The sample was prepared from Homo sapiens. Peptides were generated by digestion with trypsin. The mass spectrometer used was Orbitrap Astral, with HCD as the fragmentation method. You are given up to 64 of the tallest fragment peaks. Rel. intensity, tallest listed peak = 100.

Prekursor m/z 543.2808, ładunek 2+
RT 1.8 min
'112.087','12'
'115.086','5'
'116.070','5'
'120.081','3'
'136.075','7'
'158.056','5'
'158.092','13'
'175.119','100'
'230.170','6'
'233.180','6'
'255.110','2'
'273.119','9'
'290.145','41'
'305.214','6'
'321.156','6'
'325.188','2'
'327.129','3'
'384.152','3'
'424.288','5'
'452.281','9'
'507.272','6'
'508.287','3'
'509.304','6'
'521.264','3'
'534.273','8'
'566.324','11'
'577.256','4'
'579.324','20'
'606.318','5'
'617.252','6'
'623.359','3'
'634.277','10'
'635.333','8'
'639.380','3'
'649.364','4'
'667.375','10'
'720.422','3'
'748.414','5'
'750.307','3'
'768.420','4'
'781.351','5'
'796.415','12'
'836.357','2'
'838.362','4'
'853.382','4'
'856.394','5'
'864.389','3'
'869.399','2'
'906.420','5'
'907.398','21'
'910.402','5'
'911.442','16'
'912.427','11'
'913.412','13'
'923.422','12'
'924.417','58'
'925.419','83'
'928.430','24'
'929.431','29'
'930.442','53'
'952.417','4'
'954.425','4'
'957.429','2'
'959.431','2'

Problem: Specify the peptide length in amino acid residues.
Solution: 7 residues.

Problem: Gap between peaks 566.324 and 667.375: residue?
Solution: Gap 101.051: threonine (T), residue mass 101.048.

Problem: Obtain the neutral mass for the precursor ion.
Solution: Using (m/z − 1.00728) × 2, the mass is 1084.547 Da.

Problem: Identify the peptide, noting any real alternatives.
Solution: (+304.21)-FGGTEDR [99%]

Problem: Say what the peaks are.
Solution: Imm-R-NH3 = 112.087; Imm-F = 120.081; y1-NH3 = 158.092; y1 = 175.119; y2-NH3 = 273.119; y2 = 290.145; intact tag = 305.214; a1 = 424.288; b1 = 452.281; b2 = 509.304; prec-H2O(2+) = 534.273; b3 = 566.324; y5 = 577.256; y6-NH3 = 617.252; y6 = 634.277; a4 = 639.380; b4-H2O = 649.364; b4 = 667.375; a5 = 768.420; b5 = 796.415; b6 = 911.442

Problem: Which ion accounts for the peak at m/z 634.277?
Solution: m/z 634.277 represents y6, namely the last 6 residues (GGTEDR), charge 1+.

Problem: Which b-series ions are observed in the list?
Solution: b1, b2, b3, b4, b5 and b6.